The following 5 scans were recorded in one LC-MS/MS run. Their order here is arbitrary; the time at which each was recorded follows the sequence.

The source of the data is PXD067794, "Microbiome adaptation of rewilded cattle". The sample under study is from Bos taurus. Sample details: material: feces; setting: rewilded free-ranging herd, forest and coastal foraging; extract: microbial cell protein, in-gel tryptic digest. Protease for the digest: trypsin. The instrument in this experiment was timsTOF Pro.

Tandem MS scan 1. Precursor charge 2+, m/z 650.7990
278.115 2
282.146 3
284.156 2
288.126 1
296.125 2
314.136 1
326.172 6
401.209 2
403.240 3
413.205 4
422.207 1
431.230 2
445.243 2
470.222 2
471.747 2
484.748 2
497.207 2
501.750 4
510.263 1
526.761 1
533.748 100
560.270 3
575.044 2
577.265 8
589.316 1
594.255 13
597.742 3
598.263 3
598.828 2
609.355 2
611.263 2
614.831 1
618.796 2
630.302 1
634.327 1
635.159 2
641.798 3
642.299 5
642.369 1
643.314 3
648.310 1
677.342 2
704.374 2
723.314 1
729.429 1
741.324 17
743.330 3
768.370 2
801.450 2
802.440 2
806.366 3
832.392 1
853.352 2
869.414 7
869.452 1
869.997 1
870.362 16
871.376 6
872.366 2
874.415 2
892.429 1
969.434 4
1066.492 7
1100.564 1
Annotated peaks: 533.75: y9^2+, 741.32: y6, 870.36: y7, 594.26: y5, 577.27: y10^2+, 1066.49: y9, 326.17: int(PVE), 969.43: y8, 501.75: y9-CH4SO^2+, 413.21: int(SPVE), 560.27: b5, 806.37: y7-CH4SO, 641.80: precursor-H2O^2+, 618.80: precursor-CH4SO^2+, 853.35: y7-NH3, 431.23: b4, 422.21: y3
Shortlist:
* FSPVEFGN(deam)M(ox)QK, 90%
* FSPVEFGNM(ox)Q(deam)K, 10%
tR = 36.0 min

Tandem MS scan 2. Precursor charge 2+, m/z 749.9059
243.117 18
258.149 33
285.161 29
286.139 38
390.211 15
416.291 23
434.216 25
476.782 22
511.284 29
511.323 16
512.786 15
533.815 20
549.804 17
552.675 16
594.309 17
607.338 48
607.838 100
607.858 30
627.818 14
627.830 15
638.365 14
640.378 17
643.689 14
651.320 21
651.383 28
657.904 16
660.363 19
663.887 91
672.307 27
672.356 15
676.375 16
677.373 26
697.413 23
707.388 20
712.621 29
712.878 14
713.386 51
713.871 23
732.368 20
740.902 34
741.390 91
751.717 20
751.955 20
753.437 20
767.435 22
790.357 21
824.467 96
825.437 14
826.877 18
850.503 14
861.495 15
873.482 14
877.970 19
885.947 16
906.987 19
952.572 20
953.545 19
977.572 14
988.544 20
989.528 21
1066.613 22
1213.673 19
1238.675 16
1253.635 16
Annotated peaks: 824.47: y8, 663.89: y12^2+, 741.39: precursor-NH3^2+, 607.34: y11^2+, 286.14: b2, 740.90: precursor-H2O^2+, 258.15: a2, 416.29: y4, 1066.61: y10, 476.78: y9^2+, 767.44: y7, 732.37: b6, 952.57: y9, 533.82: y10^2+, 1213.67: y11, 1253.64: b11, 390.21: int(FNK)
Shortlist:
* (cam)-DIFNKGFGFGLVK, 85%
tR = 66.5 min

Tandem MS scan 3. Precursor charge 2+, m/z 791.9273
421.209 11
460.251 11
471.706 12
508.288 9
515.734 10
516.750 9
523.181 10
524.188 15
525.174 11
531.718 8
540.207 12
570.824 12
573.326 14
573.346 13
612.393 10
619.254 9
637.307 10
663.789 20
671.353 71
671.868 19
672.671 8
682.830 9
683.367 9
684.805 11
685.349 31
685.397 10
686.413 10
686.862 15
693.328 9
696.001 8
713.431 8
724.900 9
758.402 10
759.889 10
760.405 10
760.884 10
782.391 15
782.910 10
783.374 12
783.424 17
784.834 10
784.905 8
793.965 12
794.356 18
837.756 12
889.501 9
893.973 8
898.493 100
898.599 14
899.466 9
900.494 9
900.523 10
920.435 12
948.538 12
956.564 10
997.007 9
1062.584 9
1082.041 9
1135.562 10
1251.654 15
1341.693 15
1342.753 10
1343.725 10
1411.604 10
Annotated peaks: 898.49: y8, 671.35: y13^2+, 685.35: b7, 783.42: precursor-NH3^2+, 782.39: b8, 1251.65: b12, 1341.69: y13, 573.33: y5, 460.25: y4, 686.41: y6, 782.91: precursor-H2O^2+
Shortlist:
* LQSN(deam)GALPDILQQGK, 95%
tR = 51.3 min

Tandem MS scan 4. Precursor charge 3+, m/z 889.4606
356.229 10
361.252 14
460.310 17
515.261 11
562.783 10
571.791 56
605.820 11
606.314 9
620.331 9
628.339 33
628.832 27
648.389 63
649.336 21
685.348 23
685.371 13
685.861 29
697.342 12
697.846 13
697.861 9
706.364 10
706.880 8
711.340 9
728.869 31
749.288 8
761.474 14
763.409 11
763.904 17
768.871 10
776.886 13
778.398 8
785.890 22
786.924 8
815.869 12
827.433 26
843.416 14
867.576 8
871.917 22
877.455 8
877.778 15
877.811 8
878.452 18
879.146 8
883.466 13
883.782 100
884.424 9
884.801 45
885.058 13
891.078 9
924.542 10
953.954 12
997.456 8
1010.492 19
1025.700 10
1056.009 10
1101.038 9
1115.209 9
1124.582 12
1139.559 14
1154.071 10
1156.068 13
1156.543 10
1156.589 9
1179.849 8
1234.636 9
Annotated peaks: 883.78: precursor-NH3^3+, 648.39: y6, 571.79: b10^2+, 628.34: b11^2+, 728.87: b13^2+, 685.35: b12^2+, 785.89: b14^2+, 871.92: b16^2+, 649.34: y12^2+, 460.31: y4, 843.42: b15^2+, 361.25: y3, 761.47: y7, 1156.07: y21^2+, 697.85: y13-NH3^2+, 883.47: precursor-H2O^3+, 776.89: b14-H2O^2+, 1124.58: b10-H2O, 697.34: y13-H2O^2+, 605.82: y11^2+, 706.36: y13^2+, 924.54: y8, 1056.01: y19^2+, 562.78: b10-H2O^2+, 356.23: b3, 877.46: y16^2+
Shortlist:
* KQVLSNENTQLNSNN(deam)GYLSTVTIK, 90%
* KQVLSNENTQLNSN(deam)NGYLSTVTIK, 5%
tR = 44.5 min

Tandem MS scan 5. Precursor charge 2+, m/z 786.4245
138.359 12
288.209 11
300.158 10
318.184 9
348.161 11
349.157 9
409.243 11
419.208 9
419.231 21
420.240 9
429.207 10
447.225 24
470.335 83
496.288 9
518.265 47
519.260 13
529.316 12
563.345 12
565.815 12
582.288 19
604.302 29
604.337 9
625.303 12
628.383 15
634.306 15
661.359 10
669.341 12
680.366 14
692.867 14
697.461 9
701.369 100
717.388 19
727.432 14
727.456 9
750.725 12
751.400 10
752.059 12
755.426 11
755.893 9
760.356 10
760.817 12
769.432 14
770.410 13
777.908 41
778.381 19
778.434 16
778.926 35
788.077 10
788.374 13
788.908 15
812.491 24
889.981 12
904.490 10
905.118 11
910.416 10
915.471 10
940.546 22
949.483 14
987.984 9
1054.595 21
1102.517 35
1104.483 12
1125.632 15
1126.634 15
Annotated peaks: 701.37: y12^2+, 470.34: y4, 518.27: b5, 777.91: precursor-NH3^2+, 1102.52: b10, 447.23: b4, 812.49: y7, 940.55: y8, 1054.60: y9, 419.23: a4, 1126.63: y10 M+1, 1125.63: y10, 692.87: y12-NH3^2+, 429.21: b4-H2O, 760.36: b7, 697.46: y6, 318.18: b3
Shortlist:
* AVFQ(deam)ANQDNLPILK, 99%
tR = 54.9 min